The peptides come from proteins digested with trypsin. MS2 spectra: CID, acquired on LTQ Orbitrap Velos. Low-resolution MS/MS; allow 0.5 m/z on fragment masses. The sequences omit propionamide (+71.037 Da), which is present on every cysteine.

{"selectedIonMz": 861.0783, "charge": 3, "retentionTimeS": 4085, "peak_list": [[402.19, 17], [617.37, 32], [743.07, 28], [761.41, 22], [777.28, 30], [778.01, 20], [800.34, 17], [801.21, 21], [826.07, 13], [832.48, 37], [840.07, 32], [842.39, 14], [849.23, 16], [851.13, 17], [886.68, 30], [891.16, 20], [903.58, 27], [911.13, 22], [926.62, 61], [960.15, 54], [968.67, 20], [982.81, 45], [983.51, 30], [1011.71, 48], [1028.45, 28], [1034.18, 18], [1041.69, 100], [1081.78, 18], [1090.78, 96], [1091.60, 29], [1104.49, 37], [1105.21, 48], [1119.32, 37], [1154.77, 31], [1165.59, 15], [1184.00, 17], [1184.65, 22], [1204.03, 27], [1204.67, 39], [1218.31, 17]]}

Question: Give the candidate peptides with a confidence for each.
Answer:
#1 DVDAVYFATDPDREGEAIGWNLK, probability 99%

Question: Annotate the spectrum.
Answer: {"y5": 617.37, "y7": 801.21, "y13²⁺": 743.07, "y14²⁺": 800.34, "y15²⁺": 851.13, "y16²⁺": 886.68, "y17²⁺": 960.15, "y18²⁺": 1041.69, "y19²⁺": 1090.78, "y21²⁺": 1184.00, "b16²⁺": 891.16, "b17²⁺": 926.62, "b18²⁺": 982.81, "b19²⁺": 1011.71, "b20²⁺": 1104.49, "b22²⁺": 1218.31}

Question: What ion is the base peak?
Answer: m/z 1041.69 is identified as y18²⁺, representing the last 18 residues (YFATDPDREGEAIGWNLK), charge 2+.

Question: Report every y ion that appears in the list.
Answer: y5, y7, y13, y14, y15, y16, y17, y18, y19 and y21.

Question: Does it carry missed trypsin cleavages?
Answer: The peptide has 1, after R13.

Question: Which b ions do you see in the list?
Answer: b16, b17, b18, b19, b20 and b22.